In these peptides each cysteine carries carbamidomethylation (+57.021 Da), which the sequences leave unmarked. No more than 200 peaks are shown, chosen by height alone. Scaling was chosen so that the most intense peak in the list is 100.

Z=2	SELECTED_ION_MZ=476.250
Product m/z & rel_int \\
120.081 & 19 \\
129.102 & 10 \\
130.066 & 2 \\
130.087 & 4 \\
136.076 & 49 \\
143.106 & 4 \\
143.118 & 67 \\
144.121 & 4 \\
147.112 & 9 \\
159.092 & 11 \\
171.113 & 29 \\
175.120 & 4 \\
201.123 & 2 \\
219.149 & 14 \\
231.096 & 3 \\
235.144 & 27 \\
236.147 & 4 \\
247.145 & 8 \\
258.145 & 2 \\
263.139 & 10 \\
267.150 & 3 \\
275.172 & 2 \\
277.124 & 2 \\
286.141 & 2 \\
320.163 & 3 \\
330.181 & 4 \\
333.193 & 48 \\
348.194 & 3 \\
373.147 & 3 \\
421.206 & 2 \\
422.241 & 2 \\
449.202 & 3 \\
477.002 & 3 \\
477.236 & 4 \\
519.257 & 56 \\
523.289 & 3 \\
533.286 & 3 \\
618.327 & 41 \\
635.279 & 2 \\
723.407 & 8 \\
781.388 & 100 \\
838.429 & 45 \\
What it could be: {"AVYVGEWK": "98%"}
Chemical formula: C46H66N10O12
Monoisotopic mass: 950.4862 Da
Bond coverage: 5 of 7
Neutral mass: 950.485 Da
Annotated peaks:
  147.112 y(1)
  333.193 y(2)
  519.257 y(4)
  618.327 y(5)
  781.388 y(6)
  171.113 b(2)
  129.102 y(1)-H2O
  130.087 y(1)-NH3
  143.118 a(2)
  235.144 int(VY-CO)
  263.139 int(VY)
  286.141 int(VGE)
  320.163 int(YVG)
  449.202 int(YVGE)
  136.076 Y immonium
  159.092 W immonium
  144.121 a(2) M+1
  236.147 int(VY-CO) M+1

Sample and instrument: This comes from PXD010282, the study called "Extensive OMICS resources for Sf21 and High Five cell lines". Organisms in this study: Spodoptera frugiperda and Trichoplusia ni. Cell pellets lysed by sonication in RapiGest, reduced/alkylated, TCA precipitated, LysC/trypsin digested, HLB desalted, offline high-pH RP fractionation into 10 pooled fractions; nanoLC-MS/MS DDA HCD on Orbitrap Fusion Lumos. Experimental condition: strain: High Five; material: cells; extract: tryptic peptides, high pH reversed-phase prefractionated; method: MaxQuant Andromeda peak list, HCD FTMS. The protease used was trypsin. Fragment m/z values are singly charged equivalents where a charge could be assigned, and as recorded otherwise.